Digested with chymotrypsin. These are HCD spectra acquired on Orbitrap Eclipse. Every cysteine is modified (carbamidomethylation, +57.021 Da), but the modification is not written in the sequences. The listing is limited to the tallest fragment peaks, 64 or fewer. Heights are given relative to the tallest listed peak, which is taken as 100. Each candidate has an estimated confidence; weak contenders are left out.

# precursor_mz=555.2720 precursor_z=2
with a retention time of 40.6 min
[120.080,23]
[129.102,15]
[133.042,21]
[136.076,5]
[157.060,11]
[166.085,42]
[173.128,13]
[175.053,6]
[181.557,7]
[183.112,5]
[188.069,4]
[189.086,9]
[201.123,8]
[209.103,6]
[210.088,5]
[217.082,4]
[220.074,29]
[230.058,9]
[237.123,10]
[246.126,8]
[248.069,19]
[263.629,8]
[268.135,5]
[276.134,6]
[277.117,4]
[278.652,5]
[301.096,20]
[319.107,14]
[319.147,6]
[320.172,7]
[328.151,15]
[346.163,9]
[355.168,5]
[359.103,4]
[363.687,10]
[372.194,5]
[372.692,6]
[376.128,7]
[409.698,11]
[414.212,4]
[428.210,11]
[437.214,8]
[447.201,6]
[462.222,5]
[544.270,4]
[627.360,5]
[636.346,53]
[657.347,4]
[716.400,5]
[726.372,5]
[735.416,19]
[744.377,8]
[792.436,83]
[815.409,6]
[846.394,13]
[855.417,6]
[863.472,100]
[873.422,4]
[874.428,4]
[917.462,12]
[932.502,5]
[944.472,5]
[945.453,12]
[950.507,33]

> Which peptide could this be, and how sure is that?
HAHPTLSEAF (confidence 0.99)

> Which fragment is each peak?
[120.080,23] imm F
[129.102,15] unassigned
[133.042,21] unassigned
[136.076,5] unassigned
[157.060,11] unassigned
[166.085,42] y1
[173.128,13] unassigned
[175.053,6] unassigned
[181.557,7] unassigned
[183.112,5] unassigned
[188.069,4] unassigned
[189.086,9] unassigned
[201.123,8] unassigned
[209.103,6] b2
[210.088,5] unassigned
[217.082,4] unassigned
[220.074,29] unassigned
[230.058,9] unassigned
[237.123,10] y2
[246.126,8] unassigned
[248.069,19] unassigned
[263.629,8] b5-H2O++
[268.135,5] unassigned
[276.134,6] unassigned
[277.117,4] unassigned
[278.652,5] unassigned
[301.096,20] unassigned
[319.107,14] unassigned
[319.147,6] unassigned
[320.172,7] b6-H2O++
[328.151,15] b3-H2O
[346.163,9] b3
[355.168,5] unassigned
[359.103,4] unassigned
[363.687,10] b7-H2O++
[372.194,5] unassigned
[372.692,6] b7++
[376.128,7] unassigned
[409.698,11] unassigned
[414.212,4] unassigned
[428.210,11] b8-H2O++
[437.214,8] b8++
[447.201,6] unassigned
[462.222,5] unassigned
[544.270,4] unassigned
[627.360,5] unassigned
[636.346,53] unassigned
[657.347,4] b6
[716.400,5] unassigned
[726.372,5] b7-H2O
[735.416,19] unassigned
[744.377,8] b7
[792.436,83] unassigned
[815.409,6] unassigned
[846.394,13] unassigned
[855.417,6] b8-H2O
[863.472,100] unassigned
[873.422,4] b8
[874.428,4] b8 M+1
[917.462,12] unassigned
[932.502,5] unassigned
[944.472,5] unassigned
[945.453,12] unassigned
[950.507,33] unassigned

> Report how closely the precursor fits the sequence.
The calculated m/z comes out at 555.2724, for an error of -0.6 ppm.